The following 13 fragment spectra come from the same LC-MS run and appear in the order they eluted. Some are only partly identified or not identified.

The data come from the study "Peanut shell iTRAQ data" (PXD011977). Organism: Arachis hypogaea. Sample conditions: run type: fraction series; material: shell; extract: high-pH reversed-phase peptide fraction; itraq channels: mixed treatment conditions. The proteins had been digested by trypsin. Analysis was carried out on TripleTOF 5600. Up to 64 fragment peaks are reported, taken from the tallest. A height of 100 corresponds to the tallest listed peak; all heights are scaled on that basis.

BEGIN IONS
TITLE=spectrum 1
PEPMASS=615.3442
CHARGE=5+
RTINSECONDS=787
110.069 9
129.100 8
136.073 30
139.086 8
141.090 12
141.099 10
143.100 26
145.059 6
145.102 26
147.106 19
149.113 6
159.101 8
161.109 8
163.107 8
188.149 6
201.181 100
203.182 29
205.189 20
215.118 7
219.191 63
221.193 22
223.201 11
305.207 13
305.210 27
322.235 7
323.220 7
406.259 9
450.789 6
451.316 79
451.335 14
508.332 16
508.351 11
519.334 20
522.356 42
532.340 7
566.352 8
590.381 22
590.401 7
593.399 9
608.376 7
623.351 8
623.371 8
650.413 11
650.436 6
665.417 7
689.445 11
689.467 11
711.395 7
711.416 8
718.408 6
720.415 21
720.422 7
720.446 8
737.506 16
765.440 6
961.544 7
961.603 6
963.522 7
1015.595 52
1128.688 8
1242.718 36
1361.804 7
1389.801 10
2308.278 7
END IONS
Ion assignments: 451.316: y1, 522.356: y2, 593.399: y3, 650.413: y4, 765.440: y5, 737.506: b1, 450.789: b2 2+, 1015.595: b3, 1128.688: b4, 1242.718: b5, 1389.801: b6, 2308.278: b11, 1361.804: a6, 136.073: imm Y, 305.210: tag ion
Top candidate: [+304.2054]-K[+304.2054]YDLNFK[+304.2054]EENNN[+0.9840]GAAK[+304.2054]
Est. probability: 85%
Other possibilities: none
Chemical formula: C108[13C]28H218N34[15N]4O41
Calculated monoisotopic mass: 3071.6962 Da
Order not shown by the fragments: K7-N11

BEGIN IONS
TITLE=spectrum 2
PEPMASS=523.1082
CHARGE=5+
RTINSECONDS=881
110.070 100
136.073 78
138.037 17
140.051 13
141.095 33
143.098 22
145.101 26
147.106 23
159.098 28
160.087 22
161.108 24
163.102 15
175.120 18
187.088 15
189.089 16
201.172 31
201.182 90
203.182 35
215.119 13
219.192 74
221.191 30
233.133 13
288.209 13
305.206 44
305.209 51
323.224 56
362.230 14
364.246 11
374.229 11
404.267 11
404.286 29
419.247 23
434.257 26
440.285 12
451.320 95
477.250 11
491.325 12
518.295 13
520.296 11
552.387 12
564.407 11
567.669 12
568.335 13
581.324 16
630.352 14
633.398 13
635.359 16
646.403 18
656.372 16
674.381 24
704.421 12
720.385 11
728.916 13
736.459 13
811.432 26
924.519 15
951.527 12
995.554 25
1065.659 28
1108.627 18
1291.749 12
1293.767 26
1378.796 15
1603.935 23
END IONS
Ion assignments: 175.120: y1, 288.209: y2, 520.296: y4, 633.398: b4, 364.246: a1
Top candidate: [+304.2054]-SGIAGSLLQLLFSVTSVLMTLR picked at isotope +1
Est. probability: 25%
Other possibilities: none

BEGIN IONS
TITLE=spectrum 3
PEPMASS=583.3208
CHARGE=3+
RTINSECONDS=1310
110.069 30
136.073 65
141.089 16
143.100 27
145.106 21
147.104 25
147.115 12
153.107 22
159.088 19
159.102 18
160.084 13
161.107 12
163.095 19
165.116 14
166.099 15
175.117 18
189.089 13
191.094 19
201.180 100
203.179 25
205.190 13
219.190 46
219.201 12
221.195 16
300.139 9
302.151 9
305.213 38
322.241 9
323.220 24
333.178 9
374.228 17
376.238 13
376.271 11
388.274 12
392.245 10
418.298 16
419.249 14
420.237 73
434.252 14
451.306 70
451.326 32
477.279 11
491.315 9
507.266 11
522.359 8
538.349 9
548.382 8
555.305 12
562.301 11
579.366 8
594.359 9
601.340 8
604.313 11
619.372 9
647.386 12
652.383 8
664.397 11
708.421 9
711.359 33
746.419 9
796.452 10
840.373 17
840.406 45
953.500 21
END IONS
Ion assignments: 451.326: y1, 538.349: y2, 420.237: y5 2+, 555.305: b5, 305.213: tag ion
Top candidate: IIQEARTPGPM[+15.9949]SK[+304.2054]
Est. probability: 30%
Other possibilities: [+304.2054]-SVFNK[+304.2054]LC[+57.0215]DR picked at isotope +1, 10%
More than one peptide fits the precursor and some of the fragments.

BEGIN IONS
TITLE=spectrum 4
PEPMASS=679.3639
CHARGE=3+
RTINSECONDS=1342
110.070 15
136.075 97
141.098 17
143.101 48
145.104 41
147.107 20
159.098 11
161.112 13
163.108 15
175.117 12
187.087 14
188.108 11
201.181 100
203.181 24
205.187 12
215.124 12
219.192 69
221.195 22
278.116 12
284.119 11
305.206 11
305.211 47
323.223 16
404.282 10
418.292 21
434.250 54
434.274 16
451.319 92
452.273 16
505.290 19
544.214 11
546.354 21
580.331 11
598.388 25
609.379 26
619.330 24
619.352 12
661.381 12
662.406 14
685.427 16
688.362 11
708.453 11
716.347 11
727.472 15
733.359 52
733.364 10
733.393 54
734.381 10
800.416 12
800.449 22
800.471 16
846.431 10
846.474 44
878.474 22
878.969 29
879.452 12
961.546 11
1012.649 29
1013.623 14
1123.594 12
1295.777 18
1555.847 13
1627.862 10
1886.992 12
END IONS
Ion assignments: 451.319: y1, 598.388: y2, 685.427: y3, 800.449: y4, 434.250: b1, 505.290: b2, 619.330: b3, 733.364: b4, 846.474: b5, 716.347: b4-NH3, 136.075: imm Y, 305.211: tag ion
Top candidate: [+304.2054]-EANNLYNLN[+0.9840]SFK[+304.2054]
Est. probability: 95%
Other possibilities: none
Chemical formula: C77[13C]14H142N22[15N]2O28
Calculated monoisotopic mass: 2035.0836 Da
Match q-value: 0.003
Order not shown by the fragments: Y6-L8

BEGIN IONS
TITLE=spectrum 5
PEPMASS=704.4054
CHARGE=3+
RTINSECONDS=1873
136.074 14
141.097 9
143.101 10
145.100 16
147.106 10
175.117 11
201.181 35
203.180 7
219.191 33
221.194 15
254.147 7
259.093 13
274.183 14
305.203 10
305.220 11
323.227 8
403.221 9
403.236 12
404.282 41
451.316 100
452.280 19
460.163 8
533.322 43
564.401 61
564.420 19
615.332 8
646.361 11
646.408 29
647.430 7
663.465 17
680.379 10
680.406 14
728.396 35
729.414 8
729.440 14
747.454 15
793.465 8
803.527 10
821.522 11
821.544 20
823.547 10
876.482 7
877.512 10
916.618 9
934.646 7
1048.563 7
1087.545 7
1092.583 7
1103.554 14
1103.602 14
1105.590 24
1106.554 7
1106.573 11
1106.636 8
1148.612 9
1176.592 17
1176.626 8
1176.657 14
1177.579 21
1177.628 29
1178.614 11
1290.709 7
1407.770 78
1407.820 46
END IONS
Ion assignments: 451.316: y1, 564.401: y2, 663.465: y3, 821.544: y5, 404.282: b1, 533.322: b2, 646.408: b3, 747.454: b4, 876.482: b5, 1048.563: b7, 1176.592: b9, 803.527: y5-H2O, 916.618: y6-H2O, 729.440: b4-H2O, 1087.545: b8-H2O, 1148.612: a9
Top candidate: [+304.2054]-VELTEGDGALGTVLK[+304.2054] picked at isotope +1
Est. probability: 99%
Other possibilities: none
Chemical formula: C79[13C]14H160N22[15N]2O30
Calculated monoisotopic mass: 2109.2143 Da
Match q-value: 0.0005
Order not shown by the fragments: G6-D7, G8-A9, G11-T12

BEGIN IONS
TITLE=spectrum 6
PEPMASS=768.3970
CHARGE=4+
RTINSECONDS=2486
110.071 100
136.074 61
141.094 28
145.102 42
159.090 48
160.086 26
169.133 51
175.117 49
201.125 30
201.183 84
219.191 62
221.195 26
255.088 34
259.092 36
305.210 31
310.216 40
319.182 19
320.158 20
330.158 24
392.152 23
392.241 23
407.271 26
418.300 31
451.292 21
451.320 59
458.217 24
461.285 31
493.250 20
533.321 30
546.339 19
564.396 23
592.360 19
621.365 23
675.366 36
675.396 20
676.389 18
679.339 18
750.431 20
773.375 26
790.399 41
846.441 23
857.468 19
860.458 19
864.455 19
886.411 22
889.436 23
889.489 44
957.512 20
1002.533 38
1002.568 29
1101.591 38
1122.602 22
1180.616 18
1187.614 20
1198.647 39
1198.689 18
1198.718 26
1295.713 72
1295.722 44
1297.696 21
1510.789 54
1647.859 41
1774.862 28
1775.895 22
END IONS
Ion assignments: 175.117: y1, 675.366: y5, 790.399: y6, 889.436: y7, 1002.533: y8, 1101.591: y9, 1198.647: y10, 1295.713: y11, 392.241: b1, 592.360: b3, 1510.789: b11, 1647.859: b12, 1775.895: b13, 458.217: y3-NH3, 493.250: y8-NH3 2+, 110.071: imm H, 136.074: imm Y, 159.090: imm W, 305.210: tag ion
Top candidate: [+304.2054]-SSLYDALRNAN[+0.9840]HQPPVLVDLSWNR
Est. probability: 60%
Other possibilities: [+304.2054]-SSLYDALRN[+0.9840]ANHQPPVLVDLSWNR, 30%
The fragments leave the site open.

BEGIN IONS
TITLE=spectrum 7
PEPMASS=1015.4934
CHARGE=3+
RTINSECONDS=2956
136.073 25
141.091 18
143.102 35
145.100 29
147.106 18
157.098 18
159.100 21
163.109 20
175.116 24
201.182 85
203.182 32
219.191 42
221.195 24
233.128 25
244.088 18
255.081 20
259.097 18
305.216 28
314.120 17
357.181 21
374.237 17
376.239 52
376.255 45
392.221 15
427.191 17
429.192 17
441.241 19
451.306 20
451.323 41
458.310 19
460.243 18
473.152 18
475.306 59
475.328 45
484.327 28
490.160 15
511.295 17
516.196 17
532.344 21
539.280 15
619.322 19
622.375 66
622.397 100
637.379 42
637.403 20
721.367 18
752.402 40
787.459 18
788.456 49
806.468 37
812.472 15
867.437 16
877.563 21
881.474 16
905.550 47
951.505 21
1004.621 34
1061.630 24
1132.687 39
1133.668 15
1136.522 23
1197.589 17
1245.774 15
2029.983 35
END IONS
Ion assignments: 451.323: y1, 637.379: y3, 752.402: y4, 881.474: y5, 441.241: y5 2+, 376.255: b1, 475.328: b2, 622.397: b3, 806.468: b5, 905.550: b6, 1004.621: b7, 1061.630: b8, 1132.687: b9, 1245.774: b10, 788.456: b5-H2O, 357.181: internal-IDQ, 511.295: internal-PSVVGA, 305.216: tag ion
Top candidate: [+304.2054]-AVFPSVVGAIDQMDIDEAEN[+0.9840]GEK[+304.2054] picked at isotope +1
Est. probability: 70%
Other possibilities: [+304.2054]-AVFPSVVGAIDQ[+0.9840]MDIDEAEN[+0.9840]GEK[+304.2054], 15%
A deamidated peptide is hard to tell from a heavier isotope of the unmodified one.

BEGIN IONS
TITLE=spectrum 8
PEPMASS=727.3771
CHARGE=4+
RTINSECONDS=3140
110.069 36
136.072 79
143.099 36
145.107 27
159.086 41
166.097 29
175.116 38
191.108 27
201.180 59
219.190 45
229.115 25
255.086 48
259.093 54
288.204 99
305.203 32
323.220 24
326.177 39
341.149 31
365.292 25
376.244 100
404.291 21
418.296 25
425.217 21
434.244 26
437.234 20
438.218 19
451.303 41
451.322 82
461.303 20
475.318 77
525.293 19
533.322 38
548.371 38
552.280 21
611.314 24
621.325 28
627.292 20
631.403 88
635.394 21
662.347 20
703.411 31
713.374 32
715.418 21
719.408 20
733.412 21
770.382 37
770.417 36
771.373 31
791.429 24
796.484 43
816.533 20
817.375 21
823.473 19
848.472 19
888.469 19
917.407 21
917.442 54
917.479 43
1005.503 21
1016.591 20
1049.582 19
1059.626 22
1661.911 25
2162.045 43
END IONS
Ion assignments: 175.116: y1, 288.204: y2, 713.374: y5, 770.382: y6, 917.442: y7, 2162.045: y19, 376.244: b1, 475.318: b2, 631.403: b4, 110.069: imm H
Top candidate: [+304.2054]-AVVGIGGPLDHPDQNTLFGYFN[+0.9840]IR picked at isotope +1
Est. probability: 40%
Other possibilities: [+304.2054]-AVVGIGGPLDHPDQN[+0.9840]TLFGYFN[+0.9840]IR, 30%; [+304.2054]-AVVGIGGPLDHPDQ[+0.9840]NTLFGYFN[+0.9840]IR, 15%

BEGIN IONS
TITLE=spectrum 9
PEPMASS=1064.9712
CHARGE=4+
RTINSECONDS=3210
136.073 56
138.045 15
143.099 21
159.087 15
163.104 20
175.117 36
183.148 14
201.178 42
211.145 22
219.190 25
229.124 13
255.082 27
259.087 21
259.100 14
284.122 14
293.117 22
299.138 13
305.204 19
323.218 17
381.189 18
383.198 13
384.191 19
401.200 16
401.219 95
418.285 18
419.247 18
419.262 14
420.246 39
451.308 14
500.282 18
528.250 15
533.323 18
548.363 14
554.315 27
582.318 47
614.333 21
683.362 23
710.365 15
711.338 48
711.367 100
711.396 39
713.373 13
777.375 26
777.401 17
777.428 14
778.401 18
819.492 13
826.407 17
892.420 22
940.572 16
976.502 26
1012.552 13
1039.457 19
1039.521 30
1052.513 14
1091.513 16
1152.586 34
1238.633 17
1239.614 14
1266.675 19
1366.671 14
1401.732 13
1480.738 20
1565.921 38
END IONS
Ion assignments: 175.117: y1, 401.219: y3, 500.282: y4, 614.333: y5, 777.401: y6, 892.420: y7, 1152.586: y9, 1366.671: y11, 419.262: b1, 582.318: b2, 711.367: b3, 976.502: b6, 383.198: y3-H2O, 384.191: y3-NH3, 1052.513: y18-NH3 2+, 554.315: a2, 683.362: a3, 136.073: imm Y
Top candidate: [+304.2054]-NYEPPANFYYEVN[+0.9840]DDSPIVQDDVN[+0.9840]LFDYNVPER
Est. probability: 40%
Other possibilities: [+304.2054]-NYEPPAN[+0.9840]FYYEVNDDSPIVQDDVN[+0.9840]LFDYNVPER, 20%; [+304.2054]-NYEPPANFYYEVNDDSPIVQ[+0.9840]DDVN[+0.9840]LFDYNVPER, 15%; [+304.2054]-NYEPPANFYYEVN[+0.9840]DDSPIVQDDVNLFDYNVPER picked at isotope +1, 5%

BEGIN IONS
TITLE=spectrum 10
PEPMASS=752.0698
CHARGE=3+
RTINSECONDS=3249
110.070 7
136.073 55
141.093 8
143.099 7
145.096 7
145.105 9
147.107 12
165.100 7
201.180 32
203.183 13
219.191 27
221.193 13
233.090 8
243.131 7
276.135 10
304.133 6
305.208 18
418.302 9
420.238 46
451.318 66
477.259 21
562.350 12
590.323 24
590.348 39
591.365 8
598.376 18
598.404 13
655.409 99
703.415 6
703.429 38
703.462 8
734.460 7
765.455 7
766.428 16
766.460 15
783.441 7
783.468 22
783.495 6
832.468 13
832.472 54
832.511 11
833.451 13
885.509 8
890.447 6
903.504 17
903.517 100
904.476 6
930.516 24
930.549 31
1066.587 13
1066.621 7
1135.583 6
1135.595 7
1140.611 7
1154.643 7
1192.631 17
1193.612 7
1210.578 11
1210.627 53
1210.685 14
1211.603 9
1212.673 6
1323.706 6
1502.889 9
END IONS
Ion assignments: 451.318: y1, 598.376: y2, 655.409: y3, 783.468: y4, 930.549: y5, 832.468: y12 2+, 420.238: b1, 477.259: b2, 590.348: b3, 703.429: b4, 832.472: b5, 903.504: b6, 1066.587: b7, 1210.627: b9, 1323.706: b10, 765.455: y4-H2O, 766.428: y4-NH3, 885.509: b6-H2O, 1135.595: b8-H2O, 1192.631: b9-H2O, 1193.612: b9-NH3, 562.350: a3, 276.135: internal-FQ, 136.073: imm Y, 766.460: y4-H2O iso1
Top candidate: [+304.2054]-N[+0.9840]GILEAYSGIFQGFK[+304.2054] picked at isotope +1
Est. probability: 90%
Other possibilities: none
Chemical formula: C91[13C]14H161N23[15N]2O29
Calculated monoisotopic mass: 2252.2302 Da
Order not shown by the fragments: S8-G9

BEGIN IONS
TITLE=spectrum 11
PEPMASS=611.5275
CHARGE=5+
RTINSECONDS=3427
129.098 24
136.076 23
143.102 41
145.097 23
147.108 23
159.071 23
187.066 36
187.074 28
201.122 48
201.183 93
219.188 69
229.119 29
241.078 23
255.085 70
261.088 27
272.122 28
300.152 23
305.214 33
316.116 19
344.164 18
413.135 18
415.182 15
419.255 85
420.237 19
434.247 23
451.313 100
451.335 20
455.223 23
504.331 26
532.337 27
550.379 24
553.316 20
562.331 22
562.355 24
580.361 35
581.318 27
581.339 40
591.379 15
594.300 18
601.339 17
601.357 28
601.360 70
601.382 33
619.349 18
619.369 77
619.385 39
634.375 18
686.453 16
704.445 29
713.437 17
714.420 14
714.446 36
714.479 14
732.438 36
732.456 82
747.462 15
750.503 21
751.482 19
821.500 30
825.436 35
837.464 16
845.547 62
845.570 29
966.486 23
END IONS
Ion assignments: 451.313: y1, 580.361: y2, 821.500: y5, 419.255: b1, 532.337: b2, 619.369: b3, 732.456: b4, 845.547: b5, 562.355: y2-H2O, 966.486: y16-NH3 2+, 601.360: b3-H2O, 714.446: b4-H2O, 591.379: a3, 272.122: internal-N[+0.9840]GV, 415.182: internal-DIAD, 305.214: tag ion
Top candidate: [+304.2054]-NLSLIMEEN[+0.9840]GVDIADAELAGLEK[+304.2054]
Est. probability: 50%
Other possibilities: [+304.2054]-NLSLIMEENGVDIADAELAGLEK[+304.2054] picked at isotope +1, 40%
A deamidated peptide is hard to tell from a heavier isotope of the unmodified one.

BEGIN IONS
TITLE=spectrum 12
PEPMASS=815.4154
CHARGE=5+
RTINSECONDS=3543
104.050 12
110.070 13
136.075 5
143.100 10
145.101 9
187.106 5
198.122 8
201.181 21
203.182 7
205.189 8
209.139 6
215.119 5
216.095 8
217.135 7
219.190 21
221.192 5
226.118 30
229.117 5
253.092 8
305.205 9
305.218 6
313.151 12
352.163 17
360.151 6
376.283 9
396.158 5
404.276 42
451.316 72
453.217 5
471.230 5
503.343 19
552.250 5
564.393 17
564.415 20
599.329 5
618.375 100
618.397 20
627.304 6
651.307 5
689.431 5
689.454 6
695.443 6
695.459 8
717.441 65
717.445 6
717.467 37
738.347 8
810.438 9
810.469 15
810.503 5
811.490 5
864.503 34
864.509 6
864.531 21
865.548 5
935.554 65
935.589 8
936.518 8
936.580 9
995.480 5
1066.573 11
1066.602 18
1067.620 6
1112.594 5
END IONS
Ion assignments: 451.316: y1, 564.393: y2, 695.443: y3, 810.469: y4, 404.276: b1, 503.343: b2, 618.375: b3, 717.445: b4, 864.509: b5, 935.554: b6, 1066.602: b7, 376.283: a1, 187.106: internal-VS, 198.122: internal-PQ-CO, 226.118: internal-PQ, 229.117: internal-VE, 253.092: internal-DH, 313.151: internal-PQS, 352.163: internal-VDH, 104.050: imm M, 110.070: imm H
Top candidate: [+304.2054]-VVDVFAMPQSGTGVSVEAVDHVFQTNMLDMLK[+304.2054]
Est. probability: 90%
Other possibilities: none
Chemical formula: C166[13C]14H290N44[15N]2O54S3
Calculated monoisotopic mass: 4072.0933 Da
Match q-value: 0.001
Order not shown by the fragments: P8-L28

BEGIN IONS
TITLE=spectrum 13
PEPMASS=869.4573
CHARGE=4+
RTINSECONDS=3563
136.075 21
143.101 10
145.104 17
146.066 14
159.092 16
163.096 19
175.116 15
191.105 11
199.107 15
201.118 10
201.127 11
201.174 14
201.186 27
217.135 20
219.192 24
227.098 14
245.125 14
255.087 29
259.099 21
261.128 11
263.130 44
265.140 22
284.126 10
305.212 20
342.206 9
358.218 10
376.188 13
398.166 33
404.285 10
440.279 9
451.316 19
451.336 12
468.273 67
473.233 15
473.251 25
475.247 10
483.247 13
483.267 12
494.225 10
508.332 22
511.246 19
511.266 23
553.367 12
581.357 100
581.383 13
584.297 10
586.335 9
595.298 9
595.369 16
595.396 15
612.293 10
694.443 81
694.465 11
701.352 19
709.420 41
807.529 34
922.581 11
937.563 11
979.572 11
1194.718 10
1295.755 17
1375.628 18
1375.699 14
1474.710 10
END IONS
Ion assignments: 451.316: y1, 595.369: y3, 468.273: b1, 581.357: b2, 694.443: b3, 807.529: b4, 979.572: b6, 440.279: a1, 553.367: a2, 398.166: internal-PEGN, 511.246: internal-PEGNI, 136.075: imm Y, 305.212: tag ion
Top candidate: [+304.2054]-YIILN[+0.9840]GSGATPEGNIPFLDLFDINSGK[+304.2054]
Est. probability: 85%
Other possibilities: none
Chemical formula: C145[13C]14H248N36[15N]2O48
Calculated monoisotopic mass: 3473.8544 Da
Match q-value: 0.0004
Order not shown by the fragments: N5-G6, S7-N24, S25-G26